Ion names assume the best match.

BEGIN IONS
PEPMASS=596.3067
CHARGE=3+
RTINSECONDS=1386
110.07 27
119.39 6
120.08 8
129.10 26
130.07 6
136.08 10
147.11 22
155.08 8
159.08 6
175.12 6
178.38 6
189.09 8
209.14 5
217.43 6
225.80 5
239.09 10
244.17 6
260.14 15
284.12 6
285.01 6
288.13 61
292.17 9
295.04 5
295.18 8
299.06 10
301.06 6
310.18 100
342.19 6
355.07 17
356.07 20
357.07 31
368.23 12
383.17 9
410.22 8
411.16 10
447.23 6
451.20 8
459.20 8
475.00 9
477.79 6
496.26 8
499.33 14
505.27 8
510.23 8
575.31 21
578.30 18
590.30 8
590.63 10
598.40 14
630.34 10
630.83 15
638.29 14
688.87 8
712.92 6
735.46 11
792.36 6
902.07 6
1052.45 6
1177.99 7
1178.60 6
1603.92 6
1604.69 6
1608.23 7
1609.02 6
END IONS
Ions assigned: y1 +K 147.11 | y2 +P 244.17 | y4 +VR 499.33 | y5 +V 598.40 | y6 +H 735.46 | y6(2+) 368.23 | y10(2+) 575.31 | y12(2+) +VQ 688.87 | y13(3+) +H 505.27 | b2 +AS 159.08 | b4 +DH 411.16 | b5 +V 510.23 | b6 +Q 638.29 | b8 +PG 792.36 | b10 +ME 1052.45 | y1-H2O 129.10 | y11-H2O(2+) 630.34 | y11-NH3(2+) 630.83 | a4 383.17 | precursor-H2O(3+) 590.30 | precursor-NH3(3+) 590.63 | immonium H 110.07
Possible identities:
1. ASDHVQPGMEHVVRPK (99%)
PTMs: none
Formula: C76H123N25O23S
Theoretical neutral mass: 1785.8944 Da
Error: +2.1 ppm
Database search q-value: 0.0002
Protein match: Large ribosomal subunit protein mL44 (A0A0F7SSA4)
Position in protein: 432-447
Species: Phaffia rhodozyma
Precursor neutral mass: 1785.898 Da
Order not shown by the fragments: A1-S2, P7-G8, M9-E10, V13-R14

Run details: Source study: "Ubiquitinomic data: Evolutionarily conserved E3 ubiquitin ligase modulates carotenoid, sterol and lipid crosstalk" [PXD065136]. The analysed material came from Phaffia rhodozyma. Sample details: strain: CBS 6938; material: cells; time: 12 h culture; extract: K-ε-GG ubiquitin remnant peptide enrichment. For digestion, trypsin was used. Instrument: Q Exactive HF-X; fragmentation: HCD.